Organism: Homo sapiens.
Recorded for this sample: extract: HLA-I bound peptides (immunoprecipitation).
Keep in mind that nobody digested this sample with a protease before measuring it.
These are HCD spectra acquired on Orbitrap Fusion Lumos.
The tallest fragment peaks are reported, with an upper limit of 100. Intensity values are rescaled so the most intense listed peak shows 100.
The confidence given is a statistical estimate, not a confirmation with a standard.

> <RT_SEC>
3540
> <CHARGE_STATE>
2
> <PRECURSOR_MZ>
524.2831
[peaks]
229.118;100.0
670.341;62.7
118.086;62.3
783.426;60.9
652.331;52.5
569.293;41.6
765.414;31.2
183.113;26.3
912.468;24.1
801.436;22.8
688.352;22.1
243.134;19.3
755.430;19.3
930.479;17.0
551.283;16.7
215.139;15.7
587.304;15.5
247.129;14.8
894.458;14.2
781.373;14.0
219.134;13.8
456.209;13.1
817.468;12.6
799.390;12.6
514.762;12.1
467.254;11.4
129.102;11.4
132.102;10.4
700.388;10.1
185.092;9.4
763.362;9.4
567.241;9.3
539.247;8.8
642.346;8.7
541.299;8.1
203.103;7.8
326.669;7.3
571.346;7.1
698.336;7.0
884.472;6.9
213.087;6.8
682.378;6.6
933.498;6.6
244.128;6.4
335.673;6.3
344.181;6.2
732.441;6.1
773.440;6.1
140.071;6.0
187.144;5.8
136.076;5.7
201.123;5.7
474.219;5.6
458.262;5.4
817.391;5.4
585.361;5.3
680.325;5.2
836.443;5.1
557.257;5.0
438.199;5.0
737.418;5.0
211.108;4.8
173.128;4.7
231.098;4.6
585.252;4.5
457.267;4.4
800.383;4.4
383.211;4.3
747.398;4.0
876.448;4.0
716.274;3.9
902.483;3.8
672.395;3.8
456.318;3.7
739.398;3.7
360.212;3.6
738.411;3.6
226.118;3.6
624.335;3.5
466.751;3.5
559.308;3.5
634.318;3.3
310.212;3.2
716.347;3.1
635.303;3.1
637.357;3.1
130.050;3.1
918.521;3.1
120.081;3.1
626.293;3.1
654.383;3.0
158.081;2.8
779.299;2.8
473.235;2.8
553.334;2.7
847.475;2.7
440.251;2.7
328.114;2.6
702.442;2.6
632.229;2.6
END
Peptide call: ETDKITLEV
Reliability: 99%
Modified residues: none
Formula: C45H78N10O18
Monoisotopic mass: 1046.5496 Da
Intensity explained: 54%
Protein: V-type proton ATPase catalytic subunit A (ATP6V1A, P38606)
Position in protein: 503-511
Organism: Homo sapiens
Measured neutral mass: 1046.552 Da
Order not shown by the fragments: none
Peaks accounted for:
y1: 118.09
int(IT-28): 187.14
a2: 203.10
b2-18: 213.09
int(IT): 215.14
y2-18: 229.12
b2: 231.10
int(LE): 243.13
int(DK): 244.13
y2: 247.13
b3-18: 328.11
b6-18^2: 335.67
int(TLE): 344.18
y3: 360.21
b4-18: 456.21
int(KITL): 456.32
int(ITLE): 457.27
int(TDKI): 458.26
b4: 474.22
a5: 559.31
b5-18: 569.29
b5: 587.30
b6-18: 670.34
b6: 688.35
y6: 702.44
a7: 773.44
b7-18: 783.43
b7: 801.44
y7: 817.47
a8: 902.48
b8-18: 912.47
y8: 918.52
b8: 930.48